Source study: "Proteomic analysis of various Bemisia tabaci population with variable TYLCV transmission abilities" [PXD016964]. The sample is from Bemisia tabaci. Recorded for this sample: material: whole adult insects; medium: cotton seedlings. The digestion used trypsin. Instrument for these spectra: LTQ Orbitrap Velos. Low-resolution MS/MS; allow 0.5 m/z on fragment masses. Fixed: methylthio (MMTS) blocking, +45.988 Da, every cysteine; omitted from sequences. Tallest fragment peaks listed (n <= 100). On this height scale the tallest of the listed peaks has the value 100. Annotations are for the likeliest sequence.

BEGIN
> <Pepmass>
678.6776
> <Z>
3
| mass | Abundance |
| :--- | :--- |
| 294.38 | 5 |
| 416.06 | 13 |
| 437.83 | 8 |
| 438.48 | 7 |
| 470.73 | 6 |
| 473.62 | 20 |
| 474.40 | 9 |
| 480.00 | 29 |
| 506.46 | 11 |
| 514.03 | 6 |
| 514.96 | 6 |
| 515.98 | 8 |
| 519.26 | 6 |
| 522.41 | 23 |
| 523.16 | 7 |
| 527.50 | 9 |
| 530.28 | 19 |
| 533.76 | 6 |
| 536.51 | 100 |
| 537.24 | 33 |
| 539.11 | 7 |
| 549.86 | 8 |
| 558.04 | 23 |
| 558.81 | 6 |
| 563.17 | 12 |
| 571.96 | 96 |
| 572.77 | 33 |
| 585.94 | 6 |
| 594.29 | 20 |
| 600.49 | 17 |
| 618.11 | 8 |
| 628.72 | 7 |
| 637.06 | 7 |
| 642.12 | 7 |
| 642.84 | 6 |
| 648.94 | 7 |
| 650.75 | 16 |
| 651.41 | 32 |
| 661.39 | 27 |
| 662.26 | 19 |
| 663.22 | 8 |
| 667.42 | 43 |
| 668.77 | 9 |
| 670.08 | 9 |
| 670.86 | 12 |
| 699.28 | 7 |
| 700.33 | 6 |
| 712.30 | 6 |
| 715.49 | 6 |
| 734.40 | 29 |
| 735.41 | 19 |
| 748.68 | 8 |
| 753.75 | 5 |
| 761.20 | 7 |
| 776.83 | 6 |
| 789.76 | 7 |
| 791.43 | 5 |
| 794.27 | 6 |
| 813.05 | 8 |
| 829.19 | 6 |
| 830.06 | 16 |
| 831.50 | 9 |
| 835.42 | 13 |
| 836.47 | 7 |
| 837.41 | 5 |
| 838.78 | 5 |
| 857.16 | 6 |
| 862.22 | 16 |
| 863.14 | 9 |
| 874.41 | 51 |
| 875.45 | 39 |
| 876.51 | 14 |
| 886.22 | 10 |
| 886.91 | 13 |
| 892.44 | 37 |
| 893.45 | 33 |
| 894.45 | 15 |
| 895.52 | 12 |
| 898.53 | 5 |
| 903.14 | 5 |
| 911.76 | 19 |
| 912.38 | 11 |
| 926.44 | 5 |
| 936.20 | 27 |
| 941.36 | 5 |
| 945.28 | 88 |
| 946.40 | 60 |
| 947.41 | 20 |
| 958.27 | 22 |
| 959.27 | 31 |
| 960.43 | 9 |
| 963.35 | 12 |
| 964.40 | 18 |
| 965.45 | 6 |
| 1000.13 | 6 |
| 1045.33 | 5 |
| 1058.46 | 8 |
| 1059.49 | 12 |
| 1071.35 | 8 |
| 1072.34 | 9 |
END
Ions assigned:
480.00	b8(2+)
506.46	y4
536.51	b9(2+)
571.96	b10(2+)
600.49	b11(2+)
650.75	b12(2+)
668.77	y12(2+)
734.40	y6
835.42	y7
836.47	y7 isotope
892.44	y8
941.36	b8-NH3
958.27	b8
963.35	y9
1071.35	b9
Candidate: GHVFEEMQIAGTPMFIVK - high
Modified residues: none | Elemental formula: C93H144N22O25S2 | Monoisotopic mass: 2033.0114 Da | Precursor mass error: -0.2 ppm | Intensity explained: 26% | Bonds covered: 7 of 17 | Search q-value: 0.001 | From protein: Elongation factor 2 (BEMITA_LOCUS321, A0A7S5LK64) | Position in protein: 754-771 | Taxon: Bemisia tabaci | Measured neutral mass: 2033.011 Da | Residues whose order the peaks leave open: G1-E6, M7-Q8, P13-M14, F15-K18